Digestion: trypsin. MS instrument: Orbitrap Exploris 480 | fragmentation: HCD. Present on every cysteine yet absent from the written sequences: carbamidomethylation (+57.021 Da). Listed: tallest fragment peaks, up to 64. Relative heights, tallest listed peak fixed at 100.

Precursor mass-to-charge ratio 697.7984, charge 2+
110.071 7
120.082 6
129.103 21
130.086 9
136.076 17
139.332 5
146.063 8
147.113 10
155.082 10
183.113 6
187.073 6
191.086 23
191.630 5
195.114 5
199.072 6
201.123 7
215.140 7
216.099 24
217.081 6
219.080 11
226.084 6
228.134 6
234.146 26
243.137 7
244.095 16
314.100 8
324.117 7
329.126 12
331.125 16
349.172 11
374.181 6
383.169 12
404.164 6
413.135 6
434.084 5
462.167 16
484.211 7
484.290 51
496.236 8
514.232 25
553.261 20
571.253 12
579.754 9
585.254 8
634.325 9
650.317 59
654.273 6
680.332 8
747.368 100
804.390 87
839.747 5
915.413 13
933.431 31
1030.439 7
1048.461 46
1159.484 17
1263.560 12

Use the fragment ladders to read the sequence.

The precursor at m/z 697.7984, charge 2+, has a neutral mass of 1393.582 Da.

y ladder, starting at 19.018 for water plus a proton, read from the C-terminus:
y1 147.113: +128.095 = K
y2 234.146: +87.033 = S
y3 349.172: +115.026 = D
y4 496.236: +147.064 = F
y5 553.261: +57.025 = G
y6 650.317: +97.056 = P
y7 747.368: +97.051 = P
y8 804.390: +57.022 = G
y9 933.431: +129.041 = E
y10 1048.461: +115.030 = D
y12 1263.560: +215.099 = a gap, perhaps N + T, or Q + S
MH+ exceeds the last y ion by 131.03, corresponding to M

b ladder, starting at 1.007 for a proton, read from the N-terminus:
b2 219.080: +218.073 = a gap, perhaps A + M(+15.99), or M + S
b4 462.167: +243.087 = a gap, perhaps D + Q, or E + N, or G + W

From b 219.080, y 1263.560 and the neutral mass: 87.04 = S
From b 219.080, y 1048.461 and the neutral mass: 128.06 = Q

matched_peptide = MSQDEGPPGFDSK; calculated_mass = 1393.582 Da.

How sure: 99%
Peak identities: 747.37 y7; 804.39 y8; 650.32 y6; 1048.46 y10; 933.43 y9; 234.15 y2; 514.23 int. PPGFD; 216.10 int. SQ; 191.09 a2; 129.10 y1-H2O; 553.26 y5; 1159.48 y11-NH3; 462.17 b4; 331.13 int. SQD; 244.10 int. QD; 915.41 y9-H2O; 329.13 b3-H2O; 1263.56 y12; 219.08 b2; 349.17 y3; 155.08 int. GP; 147.11 y1; 579.75 y11-H2O 2+; 130.09 y1-NH3; 496.24 y4; 1030.44 y10-H2O; 187.07 int. EG; 120.08 immonium F; 195.11 int. PP